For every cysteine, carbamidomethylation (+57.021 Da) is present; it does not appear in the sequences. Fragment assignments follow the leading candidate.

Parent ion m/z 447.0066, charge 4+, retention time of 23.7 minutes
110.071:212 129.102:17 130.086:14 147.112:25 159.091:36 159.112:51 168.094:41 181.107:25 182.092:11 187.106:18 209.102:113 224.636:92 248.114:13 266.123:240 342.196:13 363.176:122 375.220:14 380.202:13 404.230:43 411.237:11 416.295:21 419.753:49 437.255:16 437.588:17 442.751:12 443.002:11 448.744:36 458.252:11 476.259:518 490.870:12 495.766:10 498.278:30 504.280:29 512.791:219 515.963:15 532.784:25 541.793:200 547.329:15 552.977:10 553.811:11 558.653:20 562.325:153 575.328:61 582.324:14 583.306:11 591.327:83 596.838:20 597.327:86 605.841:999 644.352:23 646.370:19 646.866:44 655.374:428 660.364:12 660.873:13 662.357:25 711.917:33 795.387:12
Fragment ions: 605.841 y9(2+), 476.259 b5, 655.374 y10(2+), 266.123 b3, 512.791 y7(2+), 110.071 immonium H, 562.325 y8(2+), 363.176 b4, 209.102 b2, 597.327 y9-NH3(2+), 575.328 b6, 159.112 internal VS-CO, 419.753 y6(2+), 646.866 y10-NH3(2+), 404.230 y9(3+), 159.091 immonium W, 711.917 y11(2+), 504.280 y7-NH3(2+), 181.107 a2, 662.357 b7, 147.112 y1, 644.352 b7-H2O, 416.295 y3, 596.838 y9-H2O(2+), 646.370 y10-H2O(2+), 187.106 internal VS, 437.588 y10(3+)+i, 129.102 y1-H2O, 437.255 y10(3+), 547.329 a6, 375.220 y8(3+), 130.086 y1-NH3, 342.196 y7(3+), 248.114 b3-H2O, 442.751 precursor-NH3(4+), 411.237 y6-NH3(2+), 443.002 precursor-NH3(4+)+i, 182.092 b4(2+), 553.811 y8-NH3(2+), 458.252 b5-H2O
Match: HAGPIVSVWHRELRK
Probability correct: 0.99
Molecular formula: C81H129N27O19
Calculated mass: 1783.9958 Da
Share of listed intensity explained: 85%
Source protein: Regulation of nuclear pre-mRNA domain-containing protein 1B (RPRD1B, Q9NQG5)
Protein positions: 36-50
Protein's organism: Homo sapiens
Observed mass: 1783.997 Da

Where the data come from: The origin of the sample is Homo sapiens. Peptides were generated by digestion with trypsin. Note that fragmentation was by HCD.